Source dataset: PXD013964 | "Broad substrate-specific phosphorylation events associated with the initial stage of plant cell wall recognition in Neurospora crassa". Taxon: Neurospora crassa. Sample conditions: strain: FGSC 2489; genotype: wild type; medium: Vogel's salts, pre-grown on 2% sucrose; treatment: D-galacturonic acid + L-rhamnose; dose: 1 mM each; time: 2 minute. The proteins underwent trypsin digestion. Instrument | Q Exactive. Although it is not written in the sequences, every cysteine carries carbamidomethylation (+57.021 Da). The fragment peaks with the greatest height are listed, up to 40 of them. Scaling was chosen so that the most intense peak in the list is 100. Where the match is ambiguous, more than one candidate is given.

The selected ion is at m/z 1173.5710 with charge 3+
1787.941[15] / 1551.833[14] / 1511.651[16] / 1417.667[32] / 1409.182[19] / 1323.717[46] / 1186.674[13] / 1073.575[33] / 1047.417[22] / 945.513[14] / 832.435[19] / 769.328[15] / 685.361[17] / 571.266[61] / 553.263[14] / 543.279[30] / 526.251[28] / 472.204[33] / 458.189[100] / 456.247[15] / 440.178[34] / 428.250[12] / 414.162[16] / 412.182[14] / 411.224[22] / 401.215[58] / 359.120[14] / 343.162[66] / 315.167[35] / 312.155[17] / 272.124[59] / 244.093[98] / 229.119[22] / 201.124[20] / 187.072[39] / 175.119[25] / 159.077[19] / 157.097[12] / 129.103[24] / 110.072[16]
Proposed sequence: DAGVDIIPSNDFAHYDHVLDHIQLFNAVPER at M+1
Match probability: 0.75
Next best: DAGVDIIPSN[Deamidated]DFAHYDHVLDHIQLFNAVPER (confidence 0.10); something unlisted (confidence 0.15)
Source protein: 5-methyltetrahydropteroyltriglutamate--homocysteine S-methyltransferase (met-8, Q1K5P6)
Protein positions: 52-82
Species: Neurospora crassa
Assignments for the first candidate:
* 175.119 = y1 +R
* 401.215 = y3 +PE
* 685.361 = y6 +NAV
* 832.435 = y7 +F
* 945.513 = y8 +L
* 1073.575 = y9 +Q
* 1186.674 = y10 +I
* 1323.717 = y11 +H
* 1551.833 = y13 +LD
* 1787.941 = y15 +HV
* 1417.667 = y24 2+
* 187.072 = b2 +DA
* 244.093 = b3 +G
* 343.162 = b4 +V
* 458.189 = b5 +D
* 571.266 = b6 +I
* 1409.182 = y24-NH3 2+
* 440.178 = b5-H2O
* 553.263 = b6-H2O
* 159.077 = a2
* 315.167 = a4
* 543.279 = a6
* 129.103 = internal-GV-CO
* 157.097 = internal-GV
* 201.124 = internal-DI-CO
* 229.119 = internal-DI
* 272.124 = internal-GVD
* 414.162 = internal-PSND
* 110.072 = immonium H